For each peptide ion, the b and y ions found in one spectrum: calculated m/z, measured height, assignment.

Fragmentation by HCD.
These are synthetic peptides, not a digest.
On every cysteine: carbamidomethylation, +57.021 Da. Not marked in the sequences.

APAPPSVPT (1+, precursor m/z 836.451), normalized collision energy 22
169.097 1 b2
217.118 1 y2
240.134 1 b3
316.187 1 y3
337.187 3 b4
434.240 4 b5
500.271 1 y5
521.272 3 b6
597.324 54 y6
620.340 100 b7
668.361 5 y7
717.393 1 b8
765.414 1 y8

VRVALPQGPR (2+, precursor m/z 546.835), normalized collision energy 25
175.119 20 y1
256.177 57 b2
355.245 9 b3
497.301 16 y9^2
539.366 75 b5
554.305 62 y5
667.389 12 y6
738.426 28 y7
764.478 24 b7
821.499 17 b8
837.494 100 y8
918.552 12 b9

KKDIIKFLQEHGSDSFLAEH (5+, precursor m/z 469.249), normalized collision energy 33
129.102 52 b2^2
156.077 100 y1
178.582 1 y3^2
235.124 6 y4^2
257.197 3 b2
285.119 12 y2
308.658 1 y5^2
356.156 37 y3
363.747 2 b6^2
372.224 2 b3
437.281 2 b7^2
460.938 1 b11^3
469.241 32 y4
479.945 2 b12^3
485.308 3 b4
493.823 1 b8^2
508.956 3 b13^3
547.298 15 b14^3
557.853 1 b9^2
576.309 8 b15^3
582.281 1 y15^3
598.392 4 b5
625.332 1 b16^3
690.904 2 b11^2
719.414 1 b12^2
726.487 1 b6
762.930 1 b13^2
820.444 3 b14^2
863.960 4 b15^2

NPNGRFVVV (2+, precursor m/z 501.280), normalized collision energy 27
118.086 40 y1
212.103 15 b2
217.155 45 y2
326.146 4 b3
343.672 9 b6^2
393.206 49 b7^2
442.741 45 b8^2
444.259 100 y8^2
539.268 4 b5
619.393 2 y5
676.414 37 y6
686.337 13 b6
785.405 72 b7
790.457 41 y7
884.474 29 b8
887.510 7 y8

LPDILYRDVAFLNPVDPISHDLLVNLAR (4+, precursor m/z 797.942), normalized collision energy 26
175.119 3 y1
211.144 6 b2
246.156 1 y2
326.171 7 b3
439.255 6 b4
473.283 3 y4
493.769 2 b8^2
525.806 3 y9^2
543.303 6 b9^2
552.339 3 b5
553.646 28 y15^3
569.322 4 y10^2
572.352 3 y5
578.822 11 b10^2
591.660 11 y16^3
625.864 1 y11^2
629.355 1 y17^3
652.356 30 b11^2
674.391 34 y12^2
678.377 1 y18^3
685.436 2 y6
708.898 13 b12^2
715.403 1 b6
731.904 13 y13^2
759.407 2 b20^3
765.919 35 b13^2
781.438 9 y14^2
797.750 29 b21^3
814.446 2 b14^2
825.455 1 y22^3
829.965 100 y15^2
835.444 2 b22^3
879.810 5 y23^3
886.986 45 y16^2
913.547 4 y8
917.504 7 y24^3
921.493 5 b16^2
943.528 12 y17^2
955.199 4 y25^3
993.541 10 y26^3
1017.063 3 y18^2
1025.892 6 y27^3
1026.562 12 b18^2
1052.581 3 y19^2
1085.599 2 b9
1137.637 2 y10
1138.607 2 b20^2
1156.636 9 b10
1303.704 11 b11
1347.774 3 y12
1416.789 5 b12
1462.801 1 y13
1530.832 4 b13